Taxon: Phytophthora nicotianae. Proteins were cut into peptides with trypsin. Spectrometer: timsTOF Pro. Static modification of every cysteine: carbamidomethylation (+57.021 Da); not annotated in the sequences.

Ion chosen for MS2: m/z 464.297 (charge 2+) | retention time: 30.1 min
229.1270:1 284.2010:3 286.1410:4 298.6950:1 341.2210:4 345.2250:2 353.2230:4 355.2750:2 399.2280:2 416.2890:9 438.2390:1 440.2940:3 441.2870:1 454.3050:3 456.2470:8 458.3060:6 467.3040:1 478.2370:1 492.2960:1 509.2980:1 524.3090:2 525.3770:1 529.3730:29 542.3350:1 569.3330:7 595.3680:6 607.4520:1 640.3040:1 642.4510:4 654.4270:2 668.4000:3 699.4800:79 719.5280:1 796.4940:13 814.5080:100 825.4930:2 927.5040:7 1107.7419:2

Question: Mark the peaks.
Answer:
mz,ion
416.2890,y4
529.3730,y5
699.4800,y7
814.5080,y8
286.1410,b3
399.2280,b4
569.3330,b6
284.2010,int. GII
341.2210,int. GIIG

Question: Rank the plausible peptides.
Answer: LN[Deamidated]GIIGIVK
Reliability: firm

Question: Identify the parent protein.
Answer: Adenylosuccinate synthetase (L915_01390, W2HMI9), residues 377 to 385; the same sequence is also encoded elsewhere (other genes: 1).

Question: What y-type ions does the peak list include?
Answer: y4, y5, y7 and y8.

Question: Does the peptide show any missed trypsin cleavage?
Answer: None present.

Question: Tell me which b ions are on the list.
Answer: b3, b4 and b6.